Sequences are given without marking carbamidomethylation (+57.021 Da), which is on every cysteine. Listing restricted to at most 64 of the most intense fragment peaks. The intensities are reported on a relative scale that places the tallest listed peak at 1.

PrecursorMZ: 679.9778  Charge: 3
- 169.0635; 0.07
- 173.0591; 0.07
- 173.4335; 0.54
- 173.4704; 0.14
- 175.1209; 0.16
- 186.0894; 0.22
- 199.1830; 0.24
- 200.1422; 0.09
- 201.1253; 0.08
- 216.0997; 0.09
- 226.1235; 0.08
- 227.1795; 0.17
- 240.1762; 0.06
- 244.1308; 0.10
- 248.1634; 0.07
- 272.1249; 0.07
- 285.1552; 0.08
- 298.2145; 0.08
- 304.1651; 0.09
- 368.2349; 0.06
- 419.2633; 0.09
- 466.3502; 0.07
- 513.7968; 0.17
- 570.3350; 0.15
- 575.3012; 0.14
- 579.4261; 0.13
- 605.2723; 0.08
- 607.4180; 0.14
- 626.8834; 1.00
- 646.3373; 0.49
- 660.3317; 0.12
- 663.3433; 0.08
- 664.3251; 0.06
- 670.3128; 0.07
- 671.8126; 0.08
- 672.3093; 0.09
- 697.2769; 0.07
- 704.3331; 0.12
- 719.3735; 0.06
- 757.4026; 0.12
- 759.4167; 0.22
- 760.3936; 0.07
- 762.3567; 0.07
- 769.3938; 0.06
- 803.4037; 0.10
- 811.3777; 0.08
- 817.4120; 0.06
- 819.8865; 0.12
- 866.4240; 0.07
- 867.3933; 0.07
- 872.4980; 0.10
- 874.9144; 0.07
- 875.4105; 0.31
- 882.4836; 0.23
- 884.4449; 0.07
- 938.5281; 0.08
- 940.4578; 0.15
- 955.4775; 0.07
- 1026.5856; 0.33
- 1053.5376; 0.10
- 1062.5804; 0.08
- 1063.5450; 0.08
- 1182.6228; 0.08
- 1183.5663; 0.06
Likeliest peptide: DGVQDGFHEIYNEDGSKK - 0.90
Explained intensity: 17%
Cleavages seen: 9 of 17
Protein's organism: Fusobacterium nucleatum
Precursor neutral mass: 2036.912 Da
Order taken from the database: D1-G2, G6-F7, H8-E9, Y11-N12, E13-D14, G15-K18
Ion assignments:
y4: 419.2633
y6: 663.3433
y8: 940.4578
y9: 1053.5376
y11^2: 660.3317
y13^2: 762.3567
y14^2: 819.8865
b2: 173.0591
b3: 272.1249
y14-NH3^2: 811.3777
y15-H2O^2: 874.9144
y15-NH3^2: 875.4105
a3: 244.1308

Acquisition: The analysed material came from Fusobacterium nucleatum subsp. nucleatum ATCC 23726. Experimental condition: strain: ATCC 23726. Protease used: trypsin. For these measurements the instrument was Orbitrap Fusion and fragmentation was done by HCD.